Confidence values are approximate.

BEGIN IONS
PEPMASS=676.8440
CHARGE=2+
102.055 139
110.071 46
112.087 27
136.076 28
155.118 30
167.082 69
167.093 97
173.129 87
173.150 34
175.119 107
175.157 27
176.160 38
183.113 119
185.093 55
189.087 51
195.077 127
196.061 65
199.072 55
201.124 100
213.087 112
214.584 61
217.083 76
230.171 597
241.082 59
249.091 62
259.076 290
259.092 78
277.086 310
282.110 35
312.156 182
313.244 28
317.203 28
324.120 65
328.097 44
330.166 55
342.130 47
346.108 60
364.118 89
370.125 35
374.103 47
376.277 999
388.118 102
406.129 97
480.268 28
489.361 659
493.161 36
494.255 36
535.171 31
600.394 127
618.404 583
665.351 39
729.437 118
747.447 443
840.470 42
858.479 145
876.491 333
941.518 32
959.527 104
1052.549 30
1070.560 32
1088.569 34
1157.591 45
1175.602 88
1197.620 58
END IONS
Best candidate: ISEM[Oxidation]EEELK[TMT6plex]
Confidence: secure, 99%
Modified residues: oxidation on M4 and a TMT 6/10/11-plex tag on K9 | Formula: C54[13C]4H98N11[15N]O22S | Calculated monoisotopic mass: 1351.6744 Da | Intensity explained: 80% | Bonds covered: 7 of 8 | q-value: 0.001
Fragment assignments: 102.055 [imm. E]; 173.129 [a(2)]; 183.113 [b(2)-H2O]; 189.087 [internal SE-CO]; 199.072 [internal SE-H2O]; 201.124 [b(2)]; 217.083 [internal SE]; 230.171 [cleaved tag]; 241.082 [internal EE-H2O]; 249.091 [internal EM[Oxidation]-CO]; 259.076 [internal EM[Oxidation]-H2O]; 259.092 [internal EE]; 277.086 [internal EM[Oxidation]]; 312.156 [b(3)-H2O]; 330.166 [b(3)]; 346.108 [internal SEM[Oxidation]-H2O]; 364.118 [internal SEM[Oxidation]]; 376.277 [y(1)]; 388.118 [internal EM[Oxidation]E-H2O]; 406.129 [internal EM[Oxidation]E]; 489.361 [y(2)]; 493.161 [internal SEM[Oxidation]E]; 535.171 [internal EM[Oxidation]EE]; 600.394 [y(3)-H2O]; 618.404 [y(3)]; 729.437 [y(4)-H2O]; 747.447 [y(4)]; 858.479 [y(5)-H2O]; 876.491 [y(5)]; 959.527 [y(6)-CH4SO]; 1088.569 [y(7)-CH4SO]; 1175.602 [y(8)-CH4SO]

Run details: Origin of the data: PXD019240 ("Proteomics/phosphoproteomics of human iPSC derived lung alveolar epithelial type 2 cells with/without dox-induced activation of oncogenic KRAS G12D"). Sample from Homo sapiens. The sample: strain: iPSC line with NKX2-1 GFP and SFTPC tdTomato reporters; material: iPSC-derived alveolar epithelial type 2 cells; genotype: doxycycline-inducible KRAS G12D in AAVS1; extract: whole proteome; tmt mix: doxycycline vs vehicle. Cleavage enzyme: trypsin. The instrument was Q Exactive HF-X. Fragment m/z values are singly charged equivalents where a charge could be assigned, and as recorded otherwise.